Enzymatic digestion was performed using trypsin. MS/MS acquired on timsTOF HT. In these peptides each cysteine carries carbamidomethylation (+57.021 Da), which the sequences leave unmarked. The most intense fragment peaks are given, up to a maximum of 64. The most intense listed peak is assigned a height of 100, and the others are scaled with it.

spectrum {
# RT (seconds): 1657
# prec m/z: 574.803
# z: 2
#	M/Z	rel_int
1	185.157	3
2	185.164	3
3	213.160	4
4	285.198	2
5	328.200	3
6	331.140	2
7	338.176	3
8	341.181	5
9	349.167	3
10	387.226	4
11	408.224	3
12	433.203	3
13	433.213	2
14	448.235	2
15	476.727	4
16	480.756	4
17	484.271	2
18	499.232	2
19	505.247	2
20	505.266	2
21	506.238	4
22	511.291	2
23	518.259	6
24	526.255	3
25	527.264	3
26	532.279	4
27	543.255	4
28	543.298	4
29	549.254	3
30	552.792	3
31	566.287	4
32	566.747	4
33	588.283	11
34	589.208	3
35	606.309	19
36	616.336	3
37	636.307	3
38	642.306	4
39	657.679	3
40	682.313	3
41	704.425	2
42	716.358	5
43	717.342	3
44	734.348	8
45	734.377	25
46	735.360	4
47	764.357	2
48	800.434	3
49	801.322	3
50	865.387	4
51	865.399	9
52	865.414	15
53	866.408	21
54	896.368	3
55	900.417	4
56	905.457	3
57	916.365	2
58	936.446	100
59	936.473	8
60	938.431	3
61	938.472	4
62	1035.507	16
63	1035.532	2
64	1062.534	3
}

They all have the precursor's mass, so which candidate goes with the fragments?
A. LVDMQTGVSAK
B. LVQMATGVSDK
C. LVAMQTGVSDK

Choose C, LVAMQTGVSDK.

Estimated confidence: secure
Marked peaks:
349.167 → y(3)
448.235 → y(4)
505.266 → y(5)
606.309 → y(6)
734.377 → y(7)
865.414 → y(8)
433.213 → y(8)++
936.446 → y(9)
1035.507 → y(10)
518.259 → y(10)++
213.160 → b(2)
543.298 → b(5)
800.434 → b(8)
716.358 → y(7)-H2O
717.342 → y(7)-NH3
185.164 → a(2)
566.287 → precursor-NH3++